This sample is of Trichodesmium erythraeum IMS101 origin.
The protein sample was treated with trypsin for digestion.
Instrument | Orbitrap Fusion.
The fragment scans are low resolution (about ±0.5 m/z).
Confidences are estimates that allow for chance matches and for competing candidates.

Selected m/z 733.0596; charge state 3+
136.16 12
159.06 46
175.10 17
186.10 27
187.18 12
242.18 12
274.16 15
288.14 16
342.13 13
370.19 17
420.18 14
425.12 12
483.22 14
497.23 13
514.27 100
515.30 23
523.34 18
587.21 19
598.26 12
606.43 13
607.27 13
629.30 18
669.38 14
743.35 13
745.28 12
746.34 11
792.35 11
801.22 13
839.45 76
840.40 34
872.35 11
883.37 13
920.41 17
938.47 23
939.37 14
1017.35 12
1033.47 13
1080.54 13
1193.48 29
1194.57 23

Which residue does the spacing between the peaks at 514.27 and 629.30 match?
Difference 115.03, in line with aspartate (D) (residue mass 115.03).

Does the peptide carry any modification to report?
Modifications to report: none.

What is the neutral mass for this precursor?
That works out to 2196.157 Da: (m/z − 1.00728) × 3.

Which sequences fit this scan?
IQQLIDFNTWVPIDPELR
Confidence: 0.99

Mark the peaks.
159.06 is immonium W, 175.10 is y(1), 242.18 is b(2), 288.14 is y(2), 342.13 is a(3), 370.19 is b(3), 420.18 is y(7)^2+, 483.22 is b(4), 497.23 is y(4)-NH3, 514.27 is y(4), 515.30 is y(4) iso1, 629.30 is y(5), 792.35 is y(13)-H2O^2+, 801.22 is y(13)^2+, 839.45 is y(7), 840.40 is y(7) iso1, 920.41 is y(8)-H2O, 938.47 is y(8), 939.37 is y(8) iso1, 1033.47 is y(17)-H2O^2+

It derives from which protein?
Acetyl-coenzyme A carboxylase carboxyl transferase subunit beta (accD, Q111F1), residues 67 to 84.

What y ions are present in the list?
y1, y2, y4, y5, y7, y8 and y13.